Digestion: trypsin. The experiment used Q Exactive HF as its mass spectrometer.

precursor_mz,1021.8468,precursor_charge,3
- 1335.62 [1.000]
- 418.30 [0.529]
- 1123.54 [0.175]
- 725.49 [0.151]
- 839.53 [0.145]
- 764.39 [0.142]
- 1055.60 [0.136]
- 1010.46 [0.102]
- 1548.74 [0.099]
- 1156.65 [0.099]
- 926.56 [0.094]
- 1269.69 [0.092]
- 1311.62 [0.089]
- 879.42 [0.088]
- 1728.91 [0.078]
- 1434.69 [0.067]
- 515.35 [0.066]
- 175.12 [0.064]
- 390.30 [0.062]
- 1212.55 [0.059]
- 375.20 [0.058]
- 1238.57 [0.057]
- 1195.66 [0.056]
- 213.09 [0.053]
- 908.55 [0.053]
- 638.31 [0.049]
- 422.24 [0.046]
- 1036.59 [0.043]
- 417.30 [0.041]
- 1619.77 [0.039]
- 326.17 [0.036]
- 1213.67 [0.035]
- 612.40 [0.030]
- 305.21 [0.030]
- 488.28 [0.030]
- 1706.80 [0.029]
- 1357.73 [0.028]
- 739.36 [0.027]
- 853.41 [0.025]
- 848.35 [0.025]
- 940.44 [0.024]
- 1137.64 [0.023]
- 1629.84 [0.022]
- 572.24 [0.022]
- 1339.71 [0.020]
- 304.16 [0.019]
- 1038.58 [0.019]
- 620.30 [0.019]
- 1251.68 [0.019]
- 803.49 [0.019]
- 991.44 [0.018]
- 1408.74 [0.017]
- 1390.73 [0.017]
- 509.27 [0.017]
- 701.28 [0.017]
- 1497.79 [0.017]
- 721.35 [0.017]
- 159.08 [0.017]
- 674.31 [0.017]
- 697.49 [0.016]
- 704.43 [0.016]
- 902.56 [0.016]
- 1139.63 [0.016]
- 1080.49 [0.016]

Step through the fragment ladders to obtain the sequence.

Precursor: m/z 1021.8468; charge: 3+; neutral mass: 3062.519 Da.

Series: y; read from: C-terminus; start: water plus a proton (19.018):
y1 175.12: +156.10 = R
y2 304.16: +129.04 = E
y3 375.20: +71.04 = A
y4 488.28: +113.08 = L/I
y6 764.39: +276.11 = a gap consistent with E + F
y7 879.42: +115.03 = D
y8 1010.46: +131.04 = M
y9 1123.54: +113.08 = L/I
y10 1238.57: +115.03 = D
y11 1335.62: +97.05 = P
y12 1434.69: +99.07 = V
y13 1548.74: +114.05 = N
y14 1619.77: +71.03 = A
y15 1706.80: +87.03 = S
Final y -> MH+: 1356.73 = residues not identified by this step

b series read N-terminus first; origin at a proton (1.007):
b1 418.30: +417.29 = L/I with the terminal +304.21
b2 515.35: +97.05 = P
b3 612.40: +97.05 = P
b4 725.49: +113.09 = L/I
b5 839.53: +114.04 = N
b6 926.56: +87.03 = S
b7 1055.60: +129.04 = E
b8 1156.65: +101.05 = T
b9 1213.67: +57.02 = G
b11 1357.73: +144.06 = a gap consistent with G + S
b? 1629.84: +272.11 = residues not identified by this step
b? 1728.91: +99.07 = V

What the steps support is (tmtpro)-LPPLNSETG[144.06 Da]SANVPDLMD[276.11 Da]LAER; they leave the rest open. I and L are not distinguished.

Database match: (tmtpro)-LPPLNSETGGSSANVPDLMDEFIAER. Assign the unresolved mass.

144.06 Da is GS, whose residues add up to 144.053.
276.11 Da is EF, whose residues add up to 276.111.
Calculated mass 3062.519 Da; observed 3062.519 Da.

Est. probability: 0.99
Peak identities:
175.12: y1
304.16: y2
375.20: y3
488.28: y4
764.39: y6
879.42: y7
1010.46: y8
1123.54: y9
1238.57: y10
1335.62: y11
1434.69: y12
1548.74: y13
1619.77: y14
1706.80: y15
418.30: b1
515.35: b2
612.40: b3
725.49: b4
839.53: b5
926.56: b6
1055.60: b7
1156.65: b8
1213.67: b9
1357.73: b11
1629.84: b14
1728.91: b15
908.55: b6-H2O
1038.58: b7-NH3
1139.63: b8-NH3
1195.66: b9-H2O
1339.71: b11-H2O
1497.79: b13-H2O
390.30: a1
697.49: a4
159.08: int(TG)
213.09: int(PD)
326.17: int(PDL)
422.24: int(PPLN)
509.27: int(PPLNS)
572.24: int(PDLMD)
638.31: int(PPLNSE)
701.28: int(PDLMDE)
305.21: whole tag